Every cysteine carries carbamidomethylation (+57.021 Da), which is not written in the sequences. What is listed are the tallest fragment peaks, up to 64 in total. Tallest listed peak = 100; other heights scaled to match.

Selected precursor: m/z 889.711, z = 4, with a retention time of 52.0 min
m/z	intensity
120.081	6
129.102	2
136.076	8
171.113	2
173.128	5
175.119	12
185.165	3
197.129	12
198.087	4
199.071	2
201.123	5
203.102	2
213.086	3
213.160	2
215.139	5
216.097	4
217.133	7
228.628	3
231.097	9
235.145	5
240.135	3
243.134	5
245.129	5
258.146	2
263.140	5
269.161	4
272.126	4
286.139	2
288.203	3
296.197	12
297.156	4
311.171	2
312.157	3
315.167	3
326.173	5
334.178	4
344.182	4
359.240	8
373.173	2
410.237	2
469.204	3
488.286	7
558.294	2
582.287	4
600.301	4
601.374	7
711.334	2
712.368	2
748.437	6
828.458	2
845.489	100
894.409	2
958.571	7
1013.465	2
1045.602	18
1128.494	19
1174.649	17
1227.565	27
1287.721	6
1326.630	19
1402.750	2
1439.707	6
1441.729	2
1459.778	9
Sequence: VYAVAAHDDADVVITEIGGTVGDIESLPFLEAIR
Confidence: 99%
Mods: none
Intensity explained: 87%
Peaks accounted for: 845.489 y7, 1227.565 b12, 1326.630 b13, 1128.494 b11, 1045.602 y9, 1174.649 y10, 175.119 y1, 197.129 internal IT-H2O, 231.097 internal TE, 1459.778 y13, 359.240 y3, 136.076 imm Y, 601.374 y5, 958.571 y8, 488.286 y4, 748.437 y6, 1439.707 b14, 120.081 imm F, 1287.721 y11, 235.145 a2, 215.139 internal IT, 245.129 b2-H2O, 263.140 b2, 243.134 internal EI, 326.173 internal ITE-H2O, 201.123 internal TV, 173.128 internal TV-CO, 216.097 internal GGT, 344.182 internal ITE, 198.087 internal GGT-H2O, 334.178 b3, 272.126 internal VGD, 315.167 internal GGTV, 185.165 internal VI-CO, 213.086 internal TE-H2O, 288.203 y2, 240.135 internal GTV-H2O, 213.160 internal VI, 171.113 internal AV, 1402.750 y12, 828.458 y7-NH3, 712.368 b7, 258.146 internal GTV, 373.173 internal TVGD, 558.294 internal PFLEA, 1013.465 b10, 203.102 internal TE-CO, 286.139 internal ADV

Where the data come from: Cleavage enzyme: trypsin. Spectra from Q Exactive HF, fragmentation method HCD.